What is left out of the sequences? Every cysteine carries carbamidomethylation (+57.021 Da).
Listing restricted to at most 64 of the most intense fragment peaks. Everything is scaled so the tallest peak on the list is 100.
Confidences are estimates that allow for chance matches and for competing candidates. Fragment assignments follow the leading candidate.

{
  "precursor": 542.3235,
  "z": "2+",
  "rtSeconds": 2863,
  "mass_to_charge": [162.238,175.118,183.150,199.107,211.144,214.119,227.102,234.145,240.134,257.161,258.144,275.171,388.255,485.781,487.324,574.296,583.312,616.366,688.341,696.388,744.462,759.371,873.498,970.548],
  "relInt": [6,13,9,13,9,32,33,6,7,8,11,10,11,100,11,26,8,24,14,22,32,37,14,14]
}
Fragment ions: 275.171: y2, 388.255: y3, 487.324: y4, 616.366: y5, 744.462: y6, 873.498: y7, 970.548: y8, 485.781: y8(2+), 211.144: b2, 696.388: b6, 257.161: y2-18, 258.144: y2-17, 183.150: a2, 199.107: int(PE-28), 227.102: int(PE)
Candidate sequences:
- LPEKEVLQK 0.99
Modifications: none; Bond coverage: 7 of 8; Precursor neutral mass: 1082.632 Da; Specificity: one end was not made by the enzyme

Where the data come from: enzyme=trypsin. Recorded on Q Exactive HF.